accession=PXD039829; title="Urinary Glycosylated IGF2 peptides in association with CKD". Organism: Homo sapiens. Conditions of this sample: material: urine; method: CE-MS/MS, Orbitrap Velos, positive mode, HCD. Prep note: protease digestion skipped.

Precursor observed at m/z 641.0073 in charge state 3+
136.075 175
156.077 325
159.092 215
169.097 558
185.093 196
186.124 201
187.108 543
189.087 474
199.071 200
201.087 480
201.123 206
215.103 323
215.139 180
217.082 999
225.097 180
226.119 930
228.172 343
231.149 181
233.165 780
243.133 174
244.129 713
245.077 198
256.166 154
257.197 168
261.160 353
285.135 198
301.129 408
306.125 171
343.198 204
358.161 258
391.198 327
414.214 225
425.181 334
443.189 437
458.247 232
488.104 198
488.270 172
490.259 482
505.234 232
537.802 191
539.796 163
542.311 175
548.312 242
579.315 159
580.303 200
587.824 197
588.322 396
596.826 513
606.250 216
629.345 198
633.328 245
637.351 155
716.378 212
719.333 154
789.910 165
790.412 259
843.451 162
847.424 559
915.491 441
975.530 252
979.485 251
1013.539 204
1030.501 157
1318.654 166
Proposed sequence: VDKFLEDVKKLYHSEA (99%)
Modifications: none; Calculated monoisotopic mass: 1919.9993 Da; Mass error: +0.4 ppm; Share of listed intensity explained: 35%; Cleavages seen: 11 of 15; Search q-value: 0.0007; From protein: Alpha-1-antitrypsin (SERPINA1, P01009); Species: Homo sapiens; Residues the ladder does not order: V1-D2, E6-D7, S14-A16
Matched peaks:
y_3+ 306.13
y_4+ 443.19
y_5+ 606.25
y_6+ 719.33
y_8+ 975.53
y_8++ 488.27
y_11+ 1318.65
y_12++ 716.38
y_13++ 789.91
b_2+ 215.10
b_3+ 343.20
b_4+ 490.26
b_7+ 847.42
b_9++ 537.80
y_2-H2O+ 201.09
y_4-H2O+ 425.18
b_14-NH3++ 843.45
a_2+ 187.11
internal-LED 358.16
internal-DKF 391.20
internal-LYH 414.21
internal-KLYH 542.31
immonium Y 136.08
y_13++ 13C 790.41